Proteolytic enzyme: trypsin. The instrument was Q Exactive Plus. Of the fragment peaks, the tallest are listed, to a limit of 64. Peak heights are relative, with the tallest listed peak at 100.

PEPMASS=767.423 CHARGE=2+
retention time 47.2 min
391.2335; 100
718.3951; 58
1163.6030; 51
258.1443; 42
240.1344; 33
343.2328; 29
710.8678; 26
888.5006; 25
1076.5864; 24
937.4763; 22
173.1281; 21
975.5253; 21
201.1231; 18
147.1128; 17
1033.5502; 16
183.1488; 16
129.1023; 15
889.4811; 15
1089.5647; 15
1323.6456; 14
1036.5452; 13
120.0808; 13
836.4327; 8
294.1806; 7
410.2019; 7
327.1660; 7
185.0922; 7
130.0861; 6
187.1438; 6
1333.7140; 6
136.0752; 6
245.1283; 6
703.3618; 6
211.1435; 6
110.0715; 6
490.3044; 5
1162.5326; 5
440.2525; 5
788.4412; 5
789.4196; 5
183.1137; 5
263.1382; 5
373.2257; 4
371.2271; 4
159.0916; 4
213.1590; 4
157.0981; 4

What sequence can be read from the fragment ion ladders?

For precursor m/z 767.423 and charge 2+: neutral mass 1532.831 Da.

Stepping through the y ions from the C-terminus, beginning from water plus a proton (19.018):
y1 147.1128: +128.0950 = K
y2 294.1806: +147.0678 = F
y3 391.2335: +97.0529 = P
y4 490.3044: +99.0709 = V
y6 718.3951: +228.0907 = a mass that would fit M + P, or N + N
y8 888.5006: +170.1055 = a mass that would fit A + V, or G + L/I
y9 975.5253: +87.0247 = S
y10 1076.5864: +101.0611 = T
y11 1163.6030: +87.0166 = S
y13 1333.7140: +170.1110 = a mass that would fit A + V, or G + L/I
What remains between the final y ion and the whole peptide (MH+)? 200.12 = a mass that would fit L/I + S, or T + V

We read the b series from the N-terminus, starting from a proton (1.007):
b2 201.1231: +200.1158 = a mass that would fit L/I + S, or T + V
b3 258.1443: +57.0212 = G
b4 371.2271: +113.0828 = L/I
b ion 703.3618: +332.1347 = residues left unassigned

The complement of y 888.5006 lies 57.02 from b 703.3618: G
The complement of y 718.3951 lies 113.09 from b 703.3618: L/I

Putting the steps together: (200.1158 Da)GLSTSGL(228.0907 Da)VPFK. This is not a full sequence. L is written for L/I.

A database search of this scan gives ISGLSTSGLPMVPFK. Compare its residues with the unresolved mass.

IS accounts for the 200.1158 gap (calc. 200.116).
PM accounts for the 228.0907 gap (calc. 228.093).
Total: 1532.827 Da calculated, 1532.831 Da from the precursor.

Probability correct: 0.99
Matched peaks:
- imm(F), 120.0808
- y1-H2O, 129.1023
- y1-NH3, 130.0861
- y1, 147.1128
- a2, 173.1281
- b2-H2O, 183.1137
- int(LP-CO), 183.1488
- b2, 201.1231
- int(LP), 211.1435
- b3-H2O, 240.1344
- int(PF), 245.1283
- b3, 258.1443
- y2, 294.1806
- a4, 343.2328
- b4, 371.2271
- y3-H2O, 373.2257
- y3, 391.2335
- b5-H2O, 440.2525
- y4, 490.3044
- b8, 703.3618
- y6, 718.3951
- y8, 888.5006
- y9, 975.5253
- y10, 1076.5864
- y11, 1163.6030
- y13, 1333.7140